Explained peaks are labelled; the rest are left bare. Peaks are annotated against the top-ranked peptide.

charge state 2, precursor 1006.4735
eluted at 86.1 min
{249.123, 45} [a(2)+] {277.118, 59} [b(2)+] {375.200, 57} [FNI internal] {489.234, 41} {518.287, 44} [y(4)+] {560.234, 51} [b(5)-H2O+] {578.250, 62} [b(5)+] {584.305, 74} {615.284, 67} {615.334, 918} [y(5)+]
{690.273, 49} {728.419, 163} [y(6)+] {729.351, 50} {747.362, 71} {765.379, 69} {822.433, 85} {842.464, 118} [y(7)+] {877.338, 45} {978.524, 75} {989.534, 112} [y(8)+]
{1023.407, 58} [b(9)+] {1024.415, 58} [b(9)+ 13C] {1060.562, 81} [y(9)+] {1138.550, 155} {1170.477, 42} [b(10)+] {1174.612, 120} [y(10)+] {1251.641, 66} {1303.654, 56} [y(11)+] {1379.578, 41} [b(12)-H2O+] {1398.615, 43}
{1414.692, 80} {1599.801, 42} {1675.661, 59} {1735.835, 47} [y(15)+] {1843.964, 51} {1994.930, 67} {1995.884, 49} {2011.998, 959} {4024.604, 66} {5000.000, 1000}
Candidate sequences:
1. EFVDSMENAFNIPELEK, 0.99
Modifications: none | Formula: C89H134N20O31S | Calculated mass: 2010.9245 Da | Precursor mass error: +4.0 ppm | Cleavages seen: 10 of 16 | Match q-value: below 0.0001 | Measured neutral mass: 2010.932 Da | Residues the ladder does not order: E1-F2, V3-S5, E14-K17

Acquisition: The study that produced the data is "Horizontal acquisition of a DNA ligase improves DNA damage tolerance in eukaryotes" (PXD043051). This sample is of Adineta vaga origin. Experimental condition: material: whole animal soluble protein extract. Protease for the digest: trypsin. Which instrument? timsTOF Pro.